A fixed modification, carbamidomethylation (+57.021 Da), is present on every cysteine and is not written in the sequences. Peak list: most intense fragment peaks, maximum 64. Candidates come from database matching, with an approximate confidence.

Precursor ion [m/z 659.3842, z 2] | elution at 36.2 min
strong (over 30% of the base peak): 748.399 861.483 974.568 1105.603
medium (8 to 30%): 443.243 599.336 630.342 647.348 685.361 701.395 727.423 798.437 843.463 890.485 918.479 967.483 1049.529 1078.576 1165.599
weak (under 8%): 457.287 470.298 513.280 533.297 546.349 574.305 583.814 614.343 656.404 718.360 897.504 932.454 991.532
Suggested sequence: LVMLLTNSASIR - 99%
PTMs: none | Precursor mass error: +4.0 ppm | Explained intensity: 56% | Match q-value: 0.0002 | Order not fixed by the main ion series: L1-V2, N7-R12
Identified fragments: 457.29: b_4; 647.35: y_6; 748.40: y_7; 861.48: y_8; 974.57: y_9; 1105.60: y_10

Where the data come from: The sample was taken from Arabidopsis thaliana. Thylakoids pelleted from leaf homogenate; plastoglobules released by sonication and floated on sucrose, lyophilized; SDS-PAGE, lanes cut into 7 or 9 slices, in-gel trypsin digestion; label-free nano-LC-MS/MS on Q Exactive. Proteins were proteolysed with trypsin. Spectra were acquired on Q Exactive.